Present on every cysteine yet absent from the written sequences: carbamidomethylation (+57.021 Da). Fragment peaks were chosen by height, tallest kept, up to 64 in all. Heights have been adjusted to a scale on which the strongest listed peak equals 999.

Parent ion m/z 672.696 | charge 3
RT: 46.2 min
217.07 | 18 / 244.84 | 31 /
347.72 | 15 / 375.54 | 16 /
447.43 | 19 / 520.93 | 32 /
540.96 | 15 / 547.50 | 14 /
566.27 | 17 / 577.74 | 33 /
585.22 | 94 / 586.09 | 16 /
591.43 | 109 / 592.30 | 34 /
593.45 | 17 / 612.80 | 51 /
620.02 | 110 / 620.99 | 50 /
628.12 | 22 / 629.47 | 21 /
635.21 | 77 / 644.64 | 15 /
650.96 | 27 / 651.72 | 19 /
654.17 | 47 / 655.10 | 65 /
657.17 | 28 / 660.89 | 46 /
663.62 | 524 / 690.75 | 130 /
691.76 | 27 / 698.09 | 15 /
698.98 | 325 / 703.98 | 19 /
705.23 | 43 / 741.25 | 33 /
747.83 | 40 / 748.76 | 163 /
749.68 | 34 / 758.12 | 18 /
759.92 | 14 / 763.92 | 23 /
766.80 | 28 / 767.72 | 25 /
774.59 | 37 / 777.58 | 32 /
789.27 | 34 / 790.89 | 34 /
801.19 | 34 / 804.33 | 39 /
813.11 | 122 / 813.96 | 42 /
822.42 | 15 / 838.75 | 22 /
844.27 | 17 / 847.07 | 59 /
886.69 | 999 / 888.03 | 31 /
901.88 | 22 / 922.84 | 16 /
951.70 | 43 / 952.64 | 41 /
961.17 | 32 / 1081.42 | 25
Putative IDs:
- IMFEVAGVPEEVAREALR	99%
Elemental formula: C89H146N24O27S
Calculated monoisotopic mass: 2015.0510 Da
Matched intensity: 62%
Bonds covered: 7 of 17
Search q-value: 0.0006
Fragment assignments: 585.22 y10++, 663.62 y12++, 698.98 y13++, 748.76 y14++, 813.11 y15++, 886.69 y16++, 591.43 y16+++, 951.70 y17++, 244.84 b2+, 520.93 b4+, 620.02 b5+, 620.99 b5+ isotope

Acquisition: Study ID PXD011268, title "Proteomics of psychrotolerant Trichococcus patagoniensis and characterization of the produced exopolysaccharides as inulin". Sample from Trichococcus patagoniensis. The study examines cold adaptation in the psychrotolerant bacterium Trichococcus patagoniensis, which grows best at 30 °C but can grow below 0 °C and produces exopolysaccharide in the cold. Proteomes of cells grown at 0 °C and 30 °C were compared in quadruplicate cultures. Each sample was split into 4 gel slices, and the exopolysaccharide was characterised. Sample conditions: strain: DSM 18806T; material: cells; treatment: growth at 0 °C; extract: French press lysate, in-gel tryptic digest; fraction: gel slice d. Enzyme: trypsin. For these measurements the instrument was LTQ Orbitrap and fragmentation was done by CID. Low-resolution MS/MS; allow 0.5 m/z on fragment masses.